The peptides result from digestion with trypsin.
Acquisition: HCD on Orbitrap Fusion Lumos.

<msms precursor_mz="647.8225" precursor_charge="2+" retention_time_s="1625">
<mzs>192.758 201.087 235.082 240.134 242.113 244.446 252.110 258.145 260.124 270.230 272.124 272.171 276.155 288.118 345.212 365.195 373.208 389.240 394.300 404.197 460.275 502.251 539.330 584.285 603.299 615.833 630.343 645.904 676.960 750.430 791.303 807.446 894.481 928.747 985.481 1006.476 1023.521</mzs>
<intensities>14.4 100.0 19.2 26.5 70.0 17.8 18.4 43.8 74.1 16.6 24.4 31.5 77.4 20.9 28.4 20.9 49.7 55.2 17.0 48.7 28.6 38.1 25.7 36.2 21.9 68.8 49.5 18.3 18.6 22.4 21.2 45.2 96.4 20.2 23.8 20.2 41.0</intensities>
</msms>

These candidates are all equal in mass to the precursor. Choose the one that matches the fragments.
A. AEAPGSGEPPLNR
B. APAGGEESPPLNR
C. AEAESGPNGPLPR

AEAESGPNGPLPR, option C. The matched b and y ions number 4 for A, 2 for B and 8 for C.

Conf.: 99%
Peak labels: 272.171 y2; 539.330 y5; 750.430 y7; 807.446 y8; 894.481 y9; 1023.521 y10; 201.087 b2; 272.124 b3; 603.299 y12-H2O^2; 242.113 int SGP; 288.118 int AES